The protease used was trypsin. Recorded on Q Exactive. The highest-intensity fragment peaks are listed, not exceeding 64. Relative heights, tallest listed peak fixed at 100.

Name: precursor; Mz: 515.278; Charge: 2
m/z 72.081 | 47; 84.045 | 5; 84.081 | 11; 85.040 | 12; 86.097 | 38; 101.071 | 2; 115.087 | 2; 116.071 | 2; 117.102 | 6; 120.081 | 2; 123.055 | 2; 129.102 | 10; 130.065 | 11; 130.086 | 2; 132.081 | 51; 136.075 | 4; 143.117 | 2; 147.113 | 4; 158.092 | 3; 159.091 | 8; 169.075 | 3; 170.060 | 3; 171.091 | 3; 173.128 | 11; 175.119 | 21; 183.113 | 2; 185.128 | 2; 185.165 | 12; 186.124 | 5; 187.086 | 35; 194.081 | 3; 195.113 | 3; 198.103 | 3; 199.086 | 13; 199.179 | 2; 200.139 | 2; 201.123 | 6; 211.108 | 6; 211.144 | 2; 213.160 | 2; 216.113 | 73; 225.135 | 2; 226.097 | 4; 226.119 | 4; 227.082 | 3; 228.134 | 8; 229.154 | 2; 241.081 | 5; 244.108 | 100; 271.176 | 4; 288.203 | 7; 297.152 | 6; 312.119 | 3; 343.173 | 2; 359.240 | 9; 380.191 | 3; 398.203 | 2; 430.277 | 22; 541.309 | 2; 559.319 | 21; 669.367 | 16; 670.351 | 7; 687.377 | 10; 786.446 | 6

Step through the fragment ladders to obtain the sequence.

Precursor record: m/z 515.278 | charge 2+ | neutral mass 1028.541 Da.

Take water plus a proton (19.018) as the start and read the y series from the C-terminus:
y1 175.119: +156.101 = R
y2 288.203: +113.084 = L/I
y3 359.240: +71.037 = A
y4 430.277: +71.037 = A
y5 559.319: +129.042 = E
y6 687.377: +128.058 = Q
y7 786.446: +99.069 = V
Mass difference, last y ion to MH+: 243.10 = maybe D + K, or D + Q, or E + N, or G + W; order not shown

b-ion ladder, read starting at the N-terminus, from a single proton (1.007):
b2 244.108: +243.101 = maybe D + Q, or E + N, or G + W; order not shown
b3 343.173: +99.065 = V

So far the sequence reads <243.101>VQEAALR, with masses in place of the unread parts. L stands for leucine or isoleucine, which have the same mass.

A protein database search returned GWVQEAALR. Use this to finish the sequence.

- GW: calculated 243.101, observed 243.101
The whole peptide comes to 1028.540 Da, against 1028.541 measured.

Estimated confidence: confident
Fragment assignments: 244.11 -> b2, 216.11 -> a2, 72.08 -> imm. V, 86.10 -> imm. L/I, 430.28 -> y4, 559.32 -> y5, 175.12 -> y1, 669.37 -> y6-H2O, 687.38 -> y6, 359.24 -> y3, 159.09 -> imm. W, 228.13 -> int(VQ), 670.35 -> y6-NH3, 288.20 -> y2, 786.45 -> y7, 84.05 -> imm. E-H2O, 226.10 -> b2-H2O, 271.18 -> y2-NH3, 158.09 -> y1-NH3, 541.31 -> y5-H2O, 101.07 -> imm. Q, 185.13 -> int(AL), 343.17 -> b3, 200.14 -> int(VQ-CO)